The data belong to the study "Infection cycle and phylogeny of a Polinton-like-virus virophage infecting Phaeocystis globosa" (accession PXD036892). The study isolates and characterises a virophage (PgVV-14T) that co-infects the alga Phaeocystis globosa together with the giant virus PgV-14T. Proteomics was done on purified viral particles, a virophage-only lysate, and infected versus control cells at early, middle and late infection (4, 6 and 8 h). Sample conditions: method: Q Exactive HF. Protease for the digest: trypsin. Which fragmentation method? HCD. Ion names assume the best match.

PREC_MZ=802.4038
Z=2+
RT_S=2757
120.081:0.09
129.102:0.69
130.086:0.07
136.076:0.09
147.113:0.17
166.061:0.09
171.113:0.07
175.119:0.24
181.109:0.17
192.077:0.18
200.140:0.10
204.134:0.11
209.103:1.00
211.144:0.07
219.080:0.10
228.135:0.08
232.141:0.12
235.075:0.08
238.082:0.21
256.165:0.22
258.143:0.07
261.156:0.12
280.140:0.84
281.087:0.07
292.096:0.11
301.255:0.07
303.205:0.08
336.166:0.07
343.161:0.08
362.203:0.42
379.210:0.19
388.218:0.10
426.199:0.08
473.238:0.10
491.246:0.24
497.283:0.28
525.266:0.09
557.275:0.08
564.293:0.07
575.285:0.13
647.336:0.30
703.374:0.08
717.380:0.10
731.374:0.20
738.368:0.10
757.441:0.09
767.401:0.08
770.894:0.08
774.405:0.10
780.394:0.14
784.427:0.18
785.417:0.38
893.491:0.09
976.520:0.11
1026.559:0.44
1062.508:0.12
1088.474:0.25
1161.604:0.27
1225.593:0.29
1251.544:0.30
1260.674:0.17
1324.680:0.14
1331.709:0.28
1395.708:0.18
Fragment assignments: immonium Y = 136.076, y1 = 175.119, a2 = 181.109, b2 = 209.103, AVG internal = 228.135, y2 = 232.141, b3 = 280.140, b4 = 379.210, b6 = 564.293, y7 = 780.394, y8 = 893.491, y9-CH4SO = 976.520, y11-CH4SO = 1161.604, y11 = 1225.593, y12-CH4SO = 1260.674, y12 = 1324.680, y13-CH4SO = 1331.709, y13 = 1395.708
Likeliest peptide: AHAVGQM(ox)LGNTLYGR - 99%
Modifications: oxidation on M7
Elemental formula: C68H110N22O21S
Backbone bonds with an ion: 8 of 14
From protein: Proteasome subunit beta (PANT1444_LOCUS17339, A0A7S0NAI0)
Stretches of unproven order: A1-H2, G5-Q6, G9-Y13